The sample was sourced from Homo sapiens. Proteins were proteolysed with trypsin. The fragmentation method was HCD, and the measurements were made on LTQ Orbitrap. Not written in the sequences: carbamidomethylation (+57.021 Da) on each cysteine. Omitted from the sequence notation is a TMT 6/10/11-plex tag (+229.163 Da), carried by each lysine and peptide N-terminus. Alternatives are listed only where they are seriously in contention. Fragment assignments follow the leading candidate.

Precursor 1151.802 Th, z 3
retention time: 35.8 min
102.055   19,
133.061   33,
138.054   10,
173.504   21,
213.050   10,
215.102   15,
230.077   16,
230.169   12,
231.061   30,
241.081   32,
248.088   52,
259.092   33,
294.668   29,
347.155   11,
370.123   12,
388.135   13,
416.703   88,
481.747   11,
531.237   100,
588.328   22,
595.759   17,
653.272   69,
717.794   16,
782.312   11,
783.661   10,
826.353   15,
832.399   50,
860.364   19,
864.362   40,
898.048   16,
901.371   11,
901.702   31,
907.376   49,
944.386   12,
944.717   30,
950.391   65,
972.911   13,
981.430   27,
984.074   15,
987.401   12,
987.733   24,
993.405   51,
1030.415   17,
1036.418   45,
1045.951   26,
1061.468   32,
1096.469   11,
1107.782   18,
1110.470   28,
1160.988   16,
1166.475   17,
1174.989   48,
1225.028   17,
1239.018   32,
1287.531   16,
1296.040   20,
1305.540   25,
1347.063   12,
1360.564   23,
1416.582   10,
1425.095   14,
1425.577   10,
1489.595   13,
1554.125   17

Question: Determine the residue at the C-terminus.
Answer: Residue: asparagine (N).

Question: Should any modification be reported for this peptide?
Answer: None to report.

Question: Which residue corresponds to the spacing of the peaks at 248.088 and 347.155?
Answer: The gap comes to 99.067. The residue that fits is valine (V), residue mass 99.068.

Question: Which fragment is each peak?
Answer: 133.061 [y1] | 248.088 [y2] | 347.155 [y3] | 588.328 [b3] | 294.668 [b3 2+] | 832.399 [b5] | 416.703 [b5 2+] | 1061.468 [b7] | 531.237 [b7 2+] | 595.759 [b8 2+] | 1305.540 [b9] | 653.272 [b9 2+] | 717.794 [b10 2+] | 782.312 [b11 2+] | 860.364 [b12 2+] | 981.430 [b14 2+] | 1045.951 [b15 2+] | 1110.470 [b16 2+] | 1174.989 [b17 2+] | 1239.018 [b18 2+] | 1296.040 [b19 2+] | 1360.564 [b20 2+] | 1425.095 [b21 2+] | 1489.595 [b22 2+] | 1554.125 [b23 2+] | 230.077 [y2-H2O] | 231.061 [y2-NH3] | 1287.531 [b9-H2O] | 972.911 [b14-NH3 2+] | 1166.475 [b17-NH3 2+] | 215.102 [internal VD] | 241.081 [internal EE-H2O] | 259.092 [internal EE] | 370.123 [internal EEE-H2O] | 388.135 [internal EEE] | 102.055 [immonium E] | 230.169 [whole tag]

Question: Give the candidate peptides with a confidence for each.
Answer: SRDEDNDEDEERLEEEEQNEEEEVDN, 0.99

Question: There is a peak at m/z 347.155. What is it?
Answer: m/z 347.155 is assigned as y3, that is, the last 3 residues (VDN), charge 1+.

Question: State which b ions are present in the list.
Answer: b3, b5, b7, b8, b9, b10, b11, b12, b14, b15, b16, b17, b18, b19, b20, b21, b22 and b23.